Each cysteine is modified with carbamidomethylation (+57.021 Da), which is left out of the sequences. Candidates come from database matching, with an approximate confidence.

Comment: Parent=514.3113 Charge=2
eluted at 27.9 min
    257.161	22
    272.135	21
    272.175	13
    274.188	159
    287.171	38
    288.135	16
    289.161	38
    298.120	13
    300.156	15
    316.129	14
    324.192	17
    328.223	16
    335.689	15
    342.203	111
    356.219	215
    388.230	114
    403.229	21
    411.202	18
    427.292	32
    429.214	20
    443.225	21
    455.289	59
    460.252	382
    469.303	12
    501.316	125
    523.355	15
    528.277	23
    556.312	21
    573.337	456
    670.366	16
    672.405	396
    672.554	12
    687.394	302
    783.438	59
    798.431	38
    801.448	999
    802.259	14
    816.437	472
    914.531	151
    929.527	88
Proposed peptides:
#1 LLEVLGEVR 99%
Modified residues: none; Monoisotopic mass: 1026.6073 Da; Share of listed intensity explained: 67%; Protein match: Polyketide synthase type I (MXAN_4529, Q1D3S6); Location: 1210-1218; Protein's organism: Myxococcus xanthus; Residues whose order the peaks leave open: V8-R9
Marked peaks: 257.161 (y2-17), 274.188 (y2), 287.171 (y5(2+)), 300.156 (internal LGE), 328.223 (a3), 356.219 (b3), 403.229 (y3), 427.292 (a4), 443.225 (y4-17), 455.289 (b4), 460.252 (y4), 556.312 (y5-17), 573.337 (y5), 672.405 (y6), 783.438 (y7-18), 801.448 (y7), 914.531 (y8)
Probably mixed in: VLEWIVNR (2+), giving 289.161 (y2), 342.203 (b3), 388.230 (y3), 501.316 (y4), 687.394 (y5), 816.437 (y6), 929.527 (y7)

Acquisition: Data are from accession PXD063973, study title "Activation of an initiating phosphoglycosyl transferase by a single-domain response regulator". Species of origin: Myxococcus xanthus DK 1622. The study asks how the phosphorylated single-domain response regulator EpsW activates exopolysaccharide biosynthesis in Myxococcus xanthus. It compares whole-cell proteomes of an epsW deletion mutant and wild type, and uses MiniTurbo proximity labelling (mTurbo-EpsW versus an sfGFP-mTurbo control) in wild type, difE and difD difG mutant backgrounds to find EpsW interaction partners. The sample: strain: DK1622 background; material: cells. The sample was digested using trypsin. Acquisition details: instrument Orbitrap Exploris 480, fragmentation HCD.